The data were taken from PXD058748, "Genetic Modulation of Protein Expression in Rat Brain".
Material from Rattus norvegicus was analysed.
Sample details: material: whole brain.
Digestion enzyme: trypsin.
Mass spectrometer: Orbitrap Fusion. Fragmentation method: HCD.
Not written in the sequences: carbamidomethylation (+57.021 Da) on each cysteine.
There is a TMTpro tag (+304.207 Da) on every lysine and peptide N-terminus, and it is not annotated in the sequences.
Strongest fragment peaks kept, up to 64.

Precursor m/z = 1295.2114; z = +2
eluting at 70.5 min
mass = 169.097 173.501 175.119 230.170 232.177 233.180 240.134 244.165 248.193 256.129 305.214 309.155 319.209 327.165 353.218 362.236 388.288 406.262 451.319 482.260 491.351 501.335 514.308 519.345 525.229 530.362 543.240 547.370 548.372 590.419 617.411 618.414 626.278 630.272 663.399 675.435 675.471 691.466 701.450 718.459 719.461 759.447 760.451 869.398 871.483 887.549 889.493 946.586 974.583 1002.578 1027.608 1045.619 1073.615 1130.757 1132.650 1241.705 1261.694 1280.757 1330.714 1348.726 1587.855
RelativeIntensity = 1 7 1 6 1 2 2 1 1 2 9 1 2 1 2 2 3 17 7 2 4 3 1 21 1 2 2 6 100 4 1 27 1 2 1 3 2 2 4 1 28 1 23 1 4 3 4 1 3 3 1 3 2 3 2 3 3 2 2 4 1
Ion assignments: 548.37 y2+, 719.46 b4+, 618.41 b3+, 760.45 y4+, 519.35 b2+, 406.26 b1+, 305.21 tag ion, 451.32 y1+, 889.49 y5+, 491.35 a2+, 590.42 a3+, 701.45 b4-H2O+, 871.48 y5-H2O+, 1348.73 b11+, 974.58 b7+, 887.55 b6+, 1045.62 b8+, 1002.58 y6+, 1261.69 b10+, 501.34 b2-H2O+, 1241.71 y9+, 1073.62 y7+, 256.13 int PAS, 691.47 a4+, 543.24 int PASASE, 1330.71 b11-H2O+, 1132.65 b9+, 482.26 int PAALE, 240.13 int PAA, 530.36 y2-H2O+, 353.22 int PAAL, 169.10 int PA, 327.17 int PASA, 663.40 y3+, 1027.61 b8-H2O+, 1587.86 b14+, 946.59 a7+
Proposed sequence: TLVTPASASESPAALEPDPK, 0.99
Monoisotopic mass: 2588.4194 Da | Error: -4.3 ppm | Backbone bonds with an ion: 17 of 19 | Source protein: Receptor expression-enhancing protein 6 (Reep6, Q5XI60) | Location: 182-201 | Order not shown by the fragments: P5-A6, P12-A13